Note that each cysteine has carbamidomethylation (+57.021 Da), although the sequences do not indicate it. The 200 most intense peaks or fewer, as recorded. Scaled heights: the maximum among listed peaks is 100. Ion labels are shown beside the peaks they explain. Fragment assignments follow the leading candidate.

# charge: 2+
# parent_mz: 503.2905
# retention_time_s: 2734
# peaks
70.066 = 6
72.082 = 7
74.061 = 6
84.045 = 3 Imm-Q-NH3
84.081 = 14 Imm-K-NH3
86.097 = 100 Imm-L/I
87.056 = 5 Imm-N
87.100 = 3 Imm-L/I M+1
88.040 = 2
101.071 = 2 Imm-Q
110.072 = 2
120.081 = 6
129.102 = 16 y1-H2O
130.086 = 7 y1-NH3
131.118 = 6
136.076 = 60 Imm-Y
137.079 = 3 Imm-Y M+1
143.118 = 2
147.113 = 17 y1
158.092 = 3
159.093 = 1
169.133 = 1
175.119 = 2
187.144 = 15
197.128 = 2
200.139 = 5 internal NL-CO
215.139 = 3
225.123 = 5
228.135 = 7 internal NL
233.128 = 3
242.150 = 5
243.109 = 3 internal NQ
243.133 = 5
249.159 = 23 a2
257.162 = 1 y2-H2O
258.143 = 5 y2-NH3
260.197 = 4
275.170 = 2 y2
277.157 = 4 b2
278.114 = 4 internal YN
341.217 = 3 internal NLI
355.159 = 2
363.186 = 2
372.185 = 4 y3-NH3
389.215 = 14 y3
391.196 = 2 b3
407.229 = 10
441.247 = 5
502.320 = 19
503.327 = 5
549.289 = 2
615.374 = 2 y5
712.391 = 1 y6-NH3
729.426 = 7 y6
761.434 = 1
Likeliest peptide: LYNLINQK
Assignment confidence: very strong
Modifications: none
Intensity explained: 71%
Precursor neutral mass: 1004.566 Da
Order not shown by the fragments: L1-Y2

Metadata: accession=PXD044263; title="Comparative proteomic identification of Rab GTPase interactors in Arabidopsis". Sample: Arabidopsis thaliana. Sample details: strain: Col-0; material: roots; treatment: naphthyl acetic acid; dose: 5 µM; time: 3 days after treatment (17 days growth); medium: 0.3x Murashige and Skoog, 1% sucrose, liquid; extract: anti-GFP co-immunoprecipitation of crosslinked microsomes. The protease used was trypsin. Instrument of acquisition: Q Exactive.